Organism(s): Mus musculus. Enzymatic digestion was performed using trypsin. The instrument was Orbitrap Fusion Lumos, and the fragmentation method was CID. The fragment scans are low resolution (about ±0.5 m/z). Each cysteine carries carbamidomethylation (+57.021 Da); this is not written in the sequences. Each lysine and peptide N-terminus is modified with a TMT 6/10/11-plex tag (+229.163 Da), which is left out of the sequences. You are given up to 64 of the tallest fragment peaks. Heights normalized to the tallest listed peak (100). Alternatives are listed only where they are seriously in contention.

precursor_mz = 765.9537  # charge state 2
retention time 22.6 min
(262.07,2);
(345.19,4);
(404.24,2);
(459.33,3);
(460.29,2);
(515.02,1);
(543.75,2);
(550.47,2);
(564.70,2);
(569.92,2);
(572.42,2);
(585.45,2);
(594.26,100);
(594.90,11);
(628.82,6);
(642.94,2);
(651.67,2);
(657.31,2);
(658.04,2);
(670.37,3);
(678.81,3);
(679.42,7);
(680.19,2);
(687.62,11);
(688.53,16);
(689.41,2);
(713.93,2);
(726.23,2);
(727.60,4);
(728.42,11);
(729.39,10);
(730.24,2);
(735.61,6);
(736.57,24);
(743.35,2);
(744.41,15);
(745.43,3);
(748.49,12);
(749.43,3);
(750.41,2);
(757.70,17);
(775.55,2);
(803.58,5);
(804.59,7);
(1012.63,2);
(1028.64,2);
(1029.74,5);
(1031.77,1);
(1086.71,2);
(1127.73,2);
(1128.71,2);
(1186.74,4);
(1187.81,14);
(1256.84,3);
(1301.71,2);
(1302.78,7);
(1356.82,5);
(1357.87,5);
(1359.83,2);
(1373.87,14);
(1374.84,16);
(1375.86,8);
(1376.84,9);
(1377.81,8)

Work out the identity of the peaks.
b1: 345.19
y3: 404.24
y8++: 594.26
y6: 728.42
b3: 803.58
b5: 1028.64
b6: 1127.73
b6 iso1: 1128.71
y8: 1186.74
b8: 1356.82

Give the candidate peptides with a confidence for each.
DTKPQVQTR (good)